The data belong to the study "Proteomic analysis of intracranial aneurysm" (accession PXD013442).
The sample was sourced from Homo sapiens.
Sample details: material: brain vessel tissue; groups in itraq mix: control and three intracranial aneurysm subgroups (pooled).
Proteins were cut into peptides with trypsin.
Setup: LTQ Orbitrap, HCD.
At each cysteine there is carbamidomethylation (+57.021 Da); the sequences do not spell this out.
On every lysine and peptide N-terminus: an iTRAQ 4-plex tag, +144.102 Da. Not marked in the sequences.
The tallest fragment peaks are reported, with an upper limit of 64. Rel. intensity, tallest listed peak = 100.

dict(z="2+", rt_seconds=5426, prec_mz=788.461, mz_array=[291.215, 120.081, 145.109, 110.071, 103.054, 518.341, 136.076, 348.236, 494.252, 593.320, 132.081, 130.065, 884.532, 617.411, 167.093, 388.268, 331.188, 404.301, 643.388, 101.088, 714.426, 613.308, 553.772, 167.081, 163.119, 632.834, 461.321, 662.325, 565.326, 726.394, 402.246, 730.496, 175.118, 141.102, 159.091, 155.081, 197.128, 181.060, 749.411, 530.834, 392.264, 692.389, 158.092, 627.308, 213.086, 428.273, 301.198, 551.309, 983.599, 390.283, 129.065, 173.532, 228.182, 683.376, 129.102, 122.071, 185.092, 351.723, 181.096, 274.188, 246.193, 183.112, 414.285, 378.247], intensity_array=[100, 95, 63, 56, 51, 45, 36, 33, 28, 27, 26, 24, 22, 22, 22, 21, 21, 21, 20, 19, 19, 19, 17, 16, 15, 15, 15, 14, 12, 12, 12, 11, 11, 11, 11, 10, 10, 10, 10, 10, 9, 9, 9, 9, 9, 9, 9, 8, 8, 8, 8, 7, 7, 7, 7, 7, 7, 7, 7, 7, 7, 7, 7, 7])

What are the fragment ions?
175.118 y1 +R, 643.388 y6, 714.426 y7 +A, 884.532 y9 +GL, 983.599 y10 +V, 331.188 b1 +W, 494.252 b2 +Y, 593.320 b3 +V, 692.389 b4 +V, 749.411 b5 +G, 158.092 y1-NH3, 565.326 a3, 136.076 immonium Y, 159.091 immonium W, 145.109 whole tag

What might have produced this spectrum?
{"WYVVGLAGNAILR": 0.99}

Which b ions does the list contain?
b1, b2, b3, b4 and b5.